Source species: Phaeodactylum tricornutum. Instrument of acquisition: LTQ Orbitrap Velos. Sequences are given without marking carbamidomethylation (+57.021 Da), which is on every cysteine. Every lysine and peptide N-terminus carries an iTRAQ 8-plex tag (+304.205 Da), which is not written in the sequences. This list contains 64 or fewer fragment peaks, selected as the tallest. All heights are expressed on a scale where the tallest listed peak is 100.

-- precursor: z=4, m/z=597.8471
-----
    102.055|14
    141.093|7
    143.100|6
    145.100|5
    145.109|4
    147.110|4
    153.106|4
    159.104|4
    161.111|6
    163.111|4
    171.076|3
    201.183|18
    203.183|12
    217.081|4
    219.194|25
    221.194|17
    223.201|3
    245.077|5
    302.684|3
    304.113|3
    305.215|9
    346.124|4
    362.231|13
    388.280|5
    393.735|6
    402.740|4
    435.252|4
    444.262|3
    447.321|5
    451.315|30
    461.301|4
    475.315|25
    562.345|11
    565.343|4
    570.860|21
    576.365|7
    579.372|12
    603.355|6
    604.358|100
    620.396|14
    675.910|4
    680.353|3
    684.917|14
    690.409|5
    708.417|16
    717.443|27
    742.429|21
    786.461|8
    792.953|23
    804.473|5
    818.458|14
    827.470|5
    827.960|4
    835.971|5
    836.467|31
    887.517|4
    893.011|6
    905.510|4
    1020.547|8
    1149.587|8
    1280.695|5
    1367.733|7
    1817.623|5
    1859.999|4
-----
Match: GLEISTDEVKEQK
P(correct): 99%
Calculated monoisotopic mass: 2387.3676 Da
Error: -3.5 ppm
Share of listed intensity explained: 69%
Bonds covered: 12 of 12
Precursor neutral mass: 2387.359 Da
Ion assignments:
102.055  imm E
217.081  internal-TD
245.077  internal-DE
304.113  internal-STD
305.215  intact tag
346.124  internal-TDE
362.231  b1
447.321  a2
451.315  y1
475.315  b2
562.345  y2-NH3
570.860  y4^2
576.365  a3
579.372  y2
604.358  b3
620.396  y5^2
675.910  y6-H2O^2
684.917  y6^2
690.409  y3-H2O
708.417  y3
717.443  b4
742.429  y7^2
786.461  b5-H2O
792.953  y8^2
804.473  b5
827.470  y9-H2O^2
827.960  y9-NH3^2
836.467  y9^2
887.517  b6-H2O
893.011  y10^2
1020.547  b7
1149.587  b8